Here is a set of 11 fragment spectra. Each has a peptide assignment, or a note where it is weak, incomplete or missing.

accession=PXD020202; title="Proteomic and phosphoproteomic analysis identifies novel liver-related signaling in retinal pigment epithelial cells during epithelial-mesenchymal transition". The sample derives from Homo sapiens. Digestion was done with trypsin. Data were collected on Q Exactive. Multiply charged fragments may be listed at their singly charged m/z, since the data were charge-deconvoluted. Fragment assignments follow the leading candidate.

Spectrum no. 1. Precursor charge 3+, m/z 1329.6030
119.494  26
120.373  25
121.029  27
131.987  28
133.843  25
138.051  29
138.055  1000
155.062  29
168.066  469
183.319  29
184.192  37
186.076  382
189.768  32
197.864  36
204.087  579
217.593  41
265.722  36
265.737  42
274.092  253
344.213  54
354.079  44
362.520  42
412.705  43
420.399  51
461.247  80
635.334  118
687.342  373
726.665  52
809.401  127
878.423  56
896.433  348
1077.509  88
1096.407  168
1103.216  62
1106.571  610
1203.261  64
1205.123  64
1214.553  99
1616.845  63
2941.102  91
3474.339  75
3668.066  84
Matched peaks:
461.247: y4
687.342: y6 +PE
344.213: b1 +(tmt)-N
635.334: b3 +YQ
809.401: b5 +SS
896.433: b6 +S
1106.571: b8 +PL
1214.553: y11-98
878.423: b6-18
Peptide candidates:
#1 (tmt)-NYQSSSPLPTVGSSYSSPDYSLQHFSSS(ph)PESQAR	0.65
#2 (tmt)-NYQSSSPLPTVGSSYSSPDYSLQHFS(ph)SSPESQAR	0.10
#3 (tmt)-NYQSSSPLPTVGSSYSSPDYSLQHFSS(ph)SPESQAR	0.10
These differ only in where the modification sits.

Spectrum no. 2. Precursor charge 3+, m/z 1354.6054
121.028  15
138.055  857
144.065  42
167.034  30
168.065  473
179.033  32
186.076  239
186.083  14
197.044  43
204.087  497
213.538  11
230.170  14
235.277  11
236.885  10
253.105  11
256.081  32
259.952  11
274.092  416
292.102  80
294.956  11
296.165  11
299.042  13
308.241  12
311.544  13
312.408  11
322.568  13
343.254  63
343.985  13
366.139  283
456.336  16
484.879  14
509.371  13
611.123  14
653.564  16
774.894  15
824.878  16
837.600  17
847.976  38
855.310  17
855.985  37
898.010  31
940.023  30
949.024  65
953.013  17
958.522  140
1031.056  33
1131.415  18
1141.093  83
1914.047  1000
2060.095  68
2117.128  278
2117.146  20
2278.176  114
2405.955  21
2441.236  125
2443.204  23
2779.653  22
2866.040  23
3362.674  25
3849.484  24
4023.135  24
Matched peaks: no ion series assigned
Peptide candidates: no reliable match

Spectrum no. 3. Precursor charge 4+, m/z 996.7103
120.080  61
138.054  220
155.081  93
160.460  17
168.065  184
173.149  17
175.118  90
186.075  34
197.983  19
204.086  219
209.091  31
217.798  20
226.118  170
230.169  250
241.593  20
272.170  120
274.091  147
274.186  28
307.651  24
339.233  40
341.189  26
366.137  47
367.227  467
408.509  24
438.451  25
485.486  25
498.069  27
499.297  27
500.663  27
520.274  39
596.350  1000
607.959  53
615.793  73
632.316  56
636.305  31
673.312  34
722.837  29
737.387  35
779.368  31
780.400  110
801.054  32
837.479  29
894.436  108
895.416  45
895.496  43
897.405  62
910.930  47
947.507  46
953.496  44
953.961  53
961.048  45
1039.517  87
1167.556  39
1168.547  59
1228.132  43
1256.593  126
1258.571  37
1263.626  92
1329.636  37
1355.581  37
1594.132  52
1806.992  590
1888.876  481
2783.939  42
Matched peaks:
175.118: y1 +R
274.186: y2 +V
499.297: y4 +PQ
596.350: y5 +P
367.227: b1 +(tmt)-H
837.479: b5
520.274: b7^2+ +SD
1263.626: b9 +HS
632.316: b9^2+
737.387: b11^2+ +PL
636.305: b15^3+
1167.556: b19^2+
780.400: y7-98
894.436: y8-98
1256.593: y11-98
1888.876: b15-18
339.233: a1
155.081: internal PG
226.118: internal PQ
673.312: internal PPLYSD
120.080: immonium F
230.169: intact tag
Peptide candidates:
#1 (tmt)-HPPLYSDHSPLC(cam)ADSLGQEPGAASFQNDS(ph)PPQVR	0.90
Modified residues: a TMT 6/10/11-plex tag on the N-terminus, carbamidomethylation on C12 and phosphorylation on S29
Calculated mass: 3982.8148 Da

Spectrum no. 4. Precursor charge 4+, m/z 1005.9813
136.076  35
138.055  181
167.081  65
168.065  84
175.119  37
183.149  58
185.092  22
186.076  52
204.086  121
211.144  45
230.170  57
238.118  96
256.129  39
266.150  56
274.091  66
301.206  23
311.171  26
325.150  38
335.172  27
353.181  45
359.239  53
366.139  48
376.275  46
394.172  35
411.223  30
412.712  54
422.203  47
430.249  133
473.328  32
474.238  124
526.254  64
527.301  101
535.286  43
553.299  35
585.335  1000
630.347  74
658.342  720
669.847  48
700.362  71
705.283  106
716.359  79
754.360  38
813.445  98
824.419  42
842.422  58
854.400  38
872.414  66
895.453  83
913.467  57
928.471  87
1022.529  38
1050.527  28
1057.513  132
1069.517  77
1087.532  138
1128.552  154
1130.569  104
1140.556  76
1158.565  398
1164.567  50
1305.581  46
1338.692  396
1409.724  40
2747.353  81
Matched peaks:
175.119: y1 +R
359.239: y3 +LA
585.335: y5 +PE
700.362: y6 +D
813.445: y7 +I
928.471: y8 +D
1057.513: y9 +E
1128.552: y10 +A
1338.692: y12 +PL
669.847: y12^2+
1409.724: y13 +A
301.206: b1 +(tmt)-A
430.249: b2 +E
527.301: b3 +P
658.342: b4 +M
842.422: b6 +PS
913.467: b7 +A
1087.532: b9 +SS
1158.565: b10 +A
824.419: b6-18
895.453: b7-18
1069.517: b9-18
1140.556: b10-18
630.347: a4
1130.569: a10
167.081: internal PS-18
183.149: internal PL-28
185.092: internal PS
211.144: internal PL
238.118: internal PSA-18
256.129: internal PSA
266.150: internal APP
311.171: internal PVN
353.181: internal SAPP
411.223: internal PLAE
553.299: internal PPASSL
136.076: immonium Y
230.170: intact tag
Peptide candidates:
#1 (tmt)-AEPMPSASSAPPASSLYSS(ph)PVNSSAPLAEDIDPELAR	0.40
#2 (tmt)-AEPMPSASSAPPAS(ph)SLYSSPVNSSAPLAEDIDPELAR	0.10
#3 (tmt)-AEPMPSASSAPPASS(ph)LYSSPVNSSAPLAEDIDPELAR	0.10
#4 (tmt)-AEPMPSASSAPPASSLYS(ph)SPVNSSAPLAEDIDPELAR	0.10
These differ only in where the modification sits.

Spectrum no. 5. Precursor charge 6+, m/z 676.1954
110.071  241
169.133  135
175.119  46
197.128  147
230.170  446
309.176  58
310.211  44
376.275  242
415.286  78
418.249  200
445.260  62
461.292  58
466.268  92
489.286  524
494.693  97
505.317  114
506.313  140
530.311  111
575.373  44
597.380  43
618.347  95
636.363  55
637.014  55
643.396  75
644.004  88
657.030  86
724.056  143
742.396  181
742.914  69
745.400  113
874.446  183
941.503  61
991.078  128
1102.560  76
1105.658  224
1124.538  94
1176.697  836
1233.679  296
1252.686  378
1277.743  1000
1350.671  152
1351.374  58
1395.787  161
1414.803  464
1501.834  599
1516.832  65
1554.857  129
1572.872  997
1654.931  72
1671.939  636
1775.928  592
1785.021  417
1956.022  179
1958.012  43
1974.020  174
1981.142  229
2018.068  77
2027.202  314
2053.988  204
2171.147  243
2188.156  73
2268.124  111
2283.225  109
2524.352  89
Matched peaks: no ion series assigned
Peptide candidates: no confident match

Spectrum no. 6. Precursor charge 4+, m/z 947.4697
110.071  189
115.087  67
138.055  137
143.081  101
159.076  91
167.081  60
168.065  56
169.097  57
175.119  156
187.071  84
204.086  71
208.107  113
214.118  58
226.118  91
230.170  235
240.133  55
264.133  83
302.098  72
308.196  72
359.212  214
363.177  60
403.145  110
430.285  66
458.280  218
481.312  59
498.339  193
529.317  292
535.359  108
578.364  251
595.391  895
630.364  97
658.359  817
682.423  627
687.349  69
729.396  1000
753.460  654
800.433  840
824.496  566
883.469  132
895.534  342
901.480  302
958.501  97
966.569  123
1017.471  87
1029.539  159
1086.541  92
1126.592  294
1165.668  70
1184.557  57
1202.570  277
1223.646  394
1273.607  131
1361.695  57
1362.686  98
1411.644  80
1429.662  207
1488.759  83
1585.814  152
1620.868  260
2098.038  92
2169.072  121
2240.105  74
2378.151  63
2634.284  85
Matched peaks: no ion series assigned
Peptide candidates: unassigned

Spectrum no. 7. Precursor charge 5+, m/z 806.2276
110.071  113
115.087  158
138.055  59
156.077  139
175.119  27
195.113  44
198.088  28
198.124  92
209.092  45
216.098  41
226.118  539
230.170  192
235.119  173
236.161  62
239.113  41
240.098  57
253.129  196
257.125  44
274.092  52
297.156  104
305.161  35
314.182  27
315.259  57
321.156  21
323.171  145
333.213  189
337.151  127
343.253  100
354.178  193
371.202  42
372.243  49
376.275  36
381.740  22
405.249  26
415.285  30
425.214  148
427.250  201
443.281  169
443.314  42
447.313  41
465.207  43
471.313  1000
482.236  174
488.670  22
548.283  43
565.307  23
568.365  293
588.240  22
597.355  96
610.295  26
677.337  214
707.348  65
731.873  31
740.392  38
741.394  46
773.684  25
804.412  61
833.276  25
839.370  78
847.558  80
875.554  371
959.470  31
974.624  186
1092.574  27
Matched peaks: no ion series assigned
Peptide candidates: unidentified

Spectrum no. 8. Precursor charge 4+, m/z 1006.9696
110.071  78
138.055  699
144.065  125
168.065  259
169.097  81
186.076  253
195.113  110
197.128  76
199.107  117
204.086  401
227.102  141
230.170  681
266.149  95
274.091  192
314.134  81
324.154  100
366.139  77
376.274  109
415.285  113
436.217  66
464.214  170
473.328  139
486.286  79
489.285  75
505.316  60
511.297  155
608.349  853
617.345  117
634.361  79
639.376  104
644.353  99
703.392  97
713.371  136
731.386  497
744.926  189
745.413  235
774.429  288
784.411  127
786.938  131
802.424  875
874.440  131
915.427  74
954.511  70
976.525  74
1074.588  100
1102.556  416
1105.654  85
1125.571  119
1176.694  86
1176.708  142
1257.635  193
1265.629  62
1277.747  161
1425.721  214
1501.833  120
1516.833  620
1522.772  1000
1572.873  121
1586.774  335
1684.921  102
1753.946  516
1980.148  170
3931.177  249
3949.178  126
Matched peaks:
511.297: y5
608.349: y6 +P
745.413: y7 +H
1586.774: y16
486.286: b3 +(tmt)-AGQ
644.353: b5 +GT
731.386: b6 +S
802.424: b7 +A
1125.571: b10 +PPE
1257.635: y13-64
1425.721: y15-64
1522.772: y16-64
713.371: b6-18
784.411: b7-18
1265.629: b12-98
703.392: a6
774.429: a7
266.149: internal APP
314.134: internal PES
324.154: internal PPE
110.071: immonium H
230.170: intact tag
Peptide candidates:
#1 (tmt)-AGQGTSAPPEAS(ph)PTAAPESSTSFPPAPTSGM(ox)SHPPPAAR	0.65
#2 (tmt)-AGQGTSAPPEASPTAAPESSTS(ph)FPPAPTSGM(ox)SHPPPAAR	0.05
#3 (tmt)-AGQGTSAPPEASPTAAPES(ph)STSFPPAPTSGM(ox)SHPPPAAR	0.05
#4 (tmt)-AGQGTSAPPEASPTAAPESS(ph)TSFPPAPTSGM(ox)SHPPPAAR	0.05
These differ only in where the modification sits.

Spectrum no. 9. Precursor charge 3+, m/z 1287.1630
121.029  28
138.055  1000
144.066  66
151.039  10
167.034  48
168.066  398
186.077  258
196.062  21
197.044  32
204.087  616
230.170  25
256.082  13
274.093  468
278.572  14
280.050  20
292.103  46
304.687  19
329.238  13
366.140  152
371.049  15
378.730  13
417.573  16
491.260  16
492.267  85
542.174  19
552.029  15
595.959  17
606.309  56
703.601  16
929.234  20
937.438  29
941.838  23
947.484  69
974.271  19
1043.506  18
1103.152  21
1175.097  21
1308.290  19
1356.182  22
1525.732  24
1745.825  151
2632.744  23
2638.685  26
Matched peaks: no ion series assigned
Peptide candidates: none found

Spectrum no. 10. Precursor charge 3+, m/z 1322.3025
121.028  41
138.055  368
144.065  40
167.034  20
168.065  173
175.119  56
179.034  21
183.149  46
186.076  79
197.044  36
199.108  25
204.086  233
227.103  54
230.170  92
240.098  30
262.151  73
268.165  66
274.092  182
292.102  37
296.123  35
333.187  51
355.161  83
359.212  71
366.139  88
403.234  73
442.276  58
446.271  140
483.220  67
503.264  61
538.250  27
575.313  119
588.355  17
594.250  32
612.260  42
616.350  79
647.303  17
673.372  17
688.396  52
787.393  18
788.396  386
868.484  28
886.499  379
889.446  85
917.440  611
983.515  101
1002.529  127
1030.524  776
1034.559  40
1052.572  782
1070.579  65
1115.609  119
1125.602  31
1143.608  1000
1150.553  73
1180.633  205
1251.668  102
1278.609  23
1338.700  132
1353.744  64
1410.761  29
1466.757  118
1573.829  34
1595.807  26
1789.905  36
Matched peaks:
175.119: y1 +R
262.151: y2 +S
333.187: y3 +A
446.271: y4 +L
575.313: y5 +E
688.396: y6 +L
886.499: y8 +PT
1150.553: y10 +PS(ph)
1278.609: y12 +GA
359.212: b1 +(tmt)-E
503.264: b3 +GS
616.350: b4 +L
673.372: b5 +G
788.396: b6 +D
917.440: b7 +E
1030.524: b8 +L
1143.608: b9 +L
1353.744: b11 +PL
1410.761: b12 +G
1573.829: b13 +Y
1789.905: b15 +SE
868.484: y8-18
1052.572: y10-98
1180.633: y12-98
1251.668: y13-98
1338.700: y14-98
1466.757: y16-98
1595.807: y17-98
1125.602: b9-18
588.355: a4
889.446: a7
1002.529: a8
1115.609: a9
199.108: internal PT
227.103: internal EP
268.165: internal PLG
355.161: internal PEQ
483.220: internal PEQQ
612.260: internal PEQQE
647.303: internal PLGYSE
230.170: intact tag
Peptide candidates:
#1 (tmt)-EGSLGDELLPLGYSEPEQQEGASAGAPS(ph)PTLELASR	0.99
Modified residues: a TMT 6/10/11-plex tag on the N-terminus and phosphorylation on S28
Calculated mass: 3963.8830 Da

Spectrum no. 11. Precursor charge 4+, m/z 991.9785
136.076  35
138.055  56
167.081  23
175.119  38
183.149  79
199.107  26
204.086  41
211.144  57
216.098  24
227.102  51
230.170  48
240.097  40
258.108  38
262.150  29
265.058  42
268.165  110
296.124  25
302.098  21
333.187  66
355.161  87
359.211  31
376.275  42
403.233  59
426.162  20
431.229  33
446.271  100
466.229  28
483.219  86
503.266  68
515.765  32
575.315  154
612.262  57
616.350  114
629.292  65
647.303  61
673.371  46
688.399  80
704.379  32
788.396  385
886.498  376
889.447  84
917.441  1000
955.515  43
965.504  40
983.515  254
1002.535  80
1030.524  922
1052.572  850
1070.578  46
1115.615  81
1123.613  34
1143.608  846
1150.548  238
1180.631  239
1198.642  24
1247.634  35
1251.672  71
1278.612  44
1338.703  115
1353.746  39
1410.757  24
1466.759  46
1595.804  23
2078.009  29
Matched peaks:
175.119: y1 +R
262.150: y2 +S
333.187: y3 +A
446.271: y4 +L
575.315: y5 +E
688.399: y6 +L
886.498: y8 +PT
1150.548: y10 +PS(ph)
1278.612: y12 +GA
359.211: b1 +(tmt)-E
503.266: b3 +GS
616.350: b4 +L
673.371: b5 +G
788.396: b6 +D
917.441: b7 +E
1030.524: b8 +L
1143.608: b9 +L
1353.746: b11 +PL
1410.757: b12 +G
955.515: y9-98
1052.572: y10-98
1123.613: y11-98
1180.631: y12-98
1251.672: y13-98
1338.703: y14-98
1466.759: y16-98
1595.804: y17-98
2078.009: y21-98
889.447: a7
1002.535: a8
1115.615: a9
183.149: internal LP-28
199.107: internal PT
211.144: internal LP
216.098: internal GAS
227.102: internal EP
240.097: internal EQ-18
258.108: internal EQ
265.058: internal PS(ph)
268.165: internal PLG
302.098: internal GDE
355.161: internal PEQ
431.229: internal PLGY
483.219: internal PEQQ
612.262: internal PEQQE
647.303: internal PLGYSE
136.076: immonium Y
230.170: intact tag
Peptide candidates:
#1 (tmt)-EGSLGDELLPLGYSEPEQQEGASAGAPS(ph)PTLELASR	0.99
Modified residues: a TMT 6/10/11-plex tag on the N-terminus and phosphorylation on S28
Calculated mass: 3963.8830 Da